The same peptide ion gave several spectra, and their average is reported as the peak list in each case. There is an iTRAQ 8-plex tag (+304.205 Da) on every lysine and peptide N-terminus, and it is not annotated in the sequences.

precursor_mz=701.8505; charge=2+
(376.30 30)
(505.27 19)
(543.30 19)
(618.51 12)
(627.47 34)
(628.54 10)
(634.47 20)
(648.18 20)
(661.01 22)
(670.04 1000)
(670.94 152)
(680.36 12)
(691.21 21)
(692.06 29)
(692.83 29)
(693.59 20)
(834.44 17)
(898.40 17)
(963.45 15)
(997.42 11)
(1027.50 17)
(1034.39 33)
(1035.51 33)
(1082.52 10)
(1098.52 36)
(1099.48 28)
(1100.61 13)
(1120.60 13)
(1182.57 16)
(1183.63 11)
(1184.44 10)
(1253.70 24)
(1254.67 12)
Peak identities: 376.30 = b(1) +A; 834.44 = b(5)-H2O; 692.83 = precursor-H2O 2+
Ranked matches:
1) AEEM[Oxidation]AQTFR	fairly high
Protein: Small ribosomal subunit protein bS1c (RPS1, Q93VC7)
Protein positions: 352-360
Organism: Arabidopsis thaliana
Order not fixed by the main ion series: E2-R9

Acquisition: Taxon: Arabidopsis thaliana. Which fragmentation method? CID. Fragment m/z values are accurate only to about 0.5.